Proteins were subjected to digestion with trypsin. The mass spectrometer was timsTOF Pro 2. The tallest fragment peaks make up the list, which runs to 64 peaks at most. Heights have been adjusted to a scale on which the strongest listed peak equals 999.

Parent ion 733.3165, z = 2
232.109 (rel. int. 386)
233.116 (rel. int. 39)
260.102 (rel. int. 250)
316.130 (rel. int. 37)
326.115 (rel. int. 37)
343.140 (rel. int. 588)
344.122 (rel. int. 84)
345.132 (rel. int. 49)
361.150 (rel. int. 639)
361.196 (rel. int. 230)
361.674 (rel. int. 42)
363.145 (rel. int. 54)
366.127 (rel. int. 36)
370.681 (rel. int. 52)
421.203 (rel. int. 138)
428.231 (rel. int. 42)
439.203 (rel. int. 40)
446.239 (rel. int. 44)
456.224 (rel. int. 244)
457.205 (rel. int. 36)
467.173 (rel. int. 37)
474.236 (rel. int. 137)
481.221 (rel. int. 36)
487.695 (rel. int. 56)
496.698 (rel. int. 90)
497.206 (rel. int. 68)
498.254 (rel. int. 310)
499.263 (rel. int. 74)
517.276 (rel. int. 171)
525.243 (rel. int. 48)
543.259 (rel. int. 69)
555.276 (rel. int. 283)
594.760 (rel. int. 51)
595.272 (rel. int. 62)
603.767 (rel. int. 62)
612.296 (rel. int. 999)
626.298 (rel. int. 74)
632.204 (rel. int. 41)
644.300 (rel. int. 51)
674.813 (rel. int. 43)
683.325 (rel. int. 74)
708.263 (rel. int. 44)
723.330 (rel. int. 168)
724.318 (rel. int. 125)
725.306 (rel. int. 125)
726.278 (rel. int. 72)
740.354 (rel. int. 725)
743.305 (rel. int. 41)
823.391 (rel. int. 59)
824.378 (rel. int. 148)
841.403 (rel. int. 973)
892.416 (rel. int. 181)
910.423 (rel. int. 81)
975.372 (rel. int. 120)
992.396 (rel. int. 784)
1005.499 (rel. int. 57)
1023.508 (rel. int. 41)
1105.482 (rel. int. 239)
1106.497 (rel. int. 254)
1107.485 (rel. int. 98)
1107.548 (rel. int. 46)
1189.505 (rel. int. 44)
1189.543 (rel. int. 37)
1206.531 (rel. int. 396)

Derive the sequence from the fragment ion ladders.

At charge 2+, a precursor m/z of 733.3165 gives a neutral mass of 1464.618 Da.

The y series is read from the C-terminus and starts from water plus a proton (19.018):
y2 361.196: +342.178 = possibly R + W
y3 498.254: +137.058 = H
y4 555.276: +57.022 = G
y5 612.296: +57.020 = G
y6 740.354: +128.058 = Q
y7 841.403: +101.049 = T
y8 992.396: +150.993 = C(+47.98)
y9 1105.482: +113.086 = L/I
y10 1206.531: +101.049 = T
Delta (MH+ - last y): 259.09 = possibly C(+57.02) + V, or M + Q

b ions: N-terminus first, starting mass one proton (1.007):
b2 260.102: +259.095 = possibly C(+57.02) + V, or M + Q
b3 361.150: +101.048 = T
b4 474.236: +113.086 = L/I
b? 726.278: +252.042 = a gap, left open

Partial sequence: <gap 259.095>TLC[Trioxidation]TQGGH<gap 342.178>. I and L are not distinguished.

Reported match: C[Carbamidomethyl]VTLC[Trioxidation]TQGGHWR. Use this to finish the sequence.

259.095: C[Carbamidomethyl]V, 259.099 by calculation
342.178: WR, 342.180 by calculation
Peptide mass: 1464.624 Da (calculated).

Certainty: very likely, 90%
Matched peaks: y2 = 361.196 | y3 = 498.254 | y4 = 555.276 | y5 = 612.296 | y6 = 740.354 | y6²⁺ = 370.681 | y7 = 841.403 | y7²⁺ = 421.203 | y8 = 992.396 | y8²⁺ = 496.698 | y9 = 1105.482 | y10 = 1206.531 | y10²⁺ = 603.767 | b2 = 260.102 | b3 = 361.150 | b4 = 474.236 | b6 = 726.278 | y3-NH3 = 481.221 | y5-NH3 = 595.272 | y6-NH3 = 723.330 | y7-H2O = 823.391 | y7-NH3 = 824.378 | y8-NH3 = 975.372 | y8-H2O²⁺ = 487.695 | y10-NH3 = 1189.505 | y10-H2O²⁺ = 594.760 | y11-H2O²⁺ = 644.300 | b3-H2O = 343.140 | b4-H2O = 456.224 | b6-H2O = 708.263 | a2 = 232.109 | a4 = 446.239 | precursor-H2O²⁺ = 724.318